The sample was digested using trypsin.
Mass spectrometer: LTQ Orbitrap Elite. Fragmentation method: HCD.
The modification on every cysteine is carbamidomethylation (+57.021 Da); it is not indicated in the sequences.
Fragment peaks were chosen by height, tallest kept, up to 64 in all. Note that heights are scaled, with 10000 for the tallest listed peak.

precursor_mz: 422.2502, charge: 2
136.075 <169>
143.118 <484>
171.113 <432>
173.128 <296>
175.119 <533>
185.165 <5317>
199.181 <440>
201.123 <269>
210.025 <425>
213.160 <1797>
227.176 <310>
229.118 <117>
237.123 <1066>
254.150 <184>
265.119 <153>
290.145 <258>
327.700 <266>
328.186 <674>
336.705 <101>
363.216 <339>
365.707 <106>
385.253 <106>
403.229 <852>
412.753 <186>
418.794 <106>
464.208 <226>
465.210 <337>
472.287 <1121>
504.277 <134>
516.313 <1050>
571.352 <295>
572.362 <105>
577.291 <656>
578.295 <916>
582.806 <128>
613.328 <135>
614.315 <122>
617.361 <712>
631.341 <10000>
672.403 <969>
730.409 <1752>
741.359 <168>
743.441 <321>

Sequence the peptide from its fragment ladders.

From precursor m/z 422.2502 and charge 2+, the neutral mass comes to 842.486 Da.

The y series goes from the C-terminus, and its starting value is water plus a proton (19.018):
y1 175.119: +156.101 = R
y2 290.145: +115.026 = D
y3 403.229: +113.084 = L/I
y4 516.313: +113.084 = L/I
y5 631.341: +115.028 = D
y6 730.409: +99.068 = V
From the final y ion to the whole peptide (MH+): 113.08 = L/I

b fragments, read from the N-terminus, starting with one proton (1.007):
b2 213.160: +212.153 = perhaps L/I + V (order unknown)
b3 328.186: +115.026 = D

This spectrum was matched to LVDLIDR, which has a computed mass of 842.486 Da. The mass differences alone cannot distinguish L from I.

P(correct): 99%
Peak assignments:
175.12  y1
185.17  a2
199.18  int. LI-CO
201.12  int. DL-CO
213.16  b2
227.18  int. LI
229.12  int. DL
290.15  y2
328.19  b3
365.71  y6 2+
403.23  y3
516.31  y4
613.33  y5-H2O
614.32  y5-NH3
631.34  y5
730.41  y6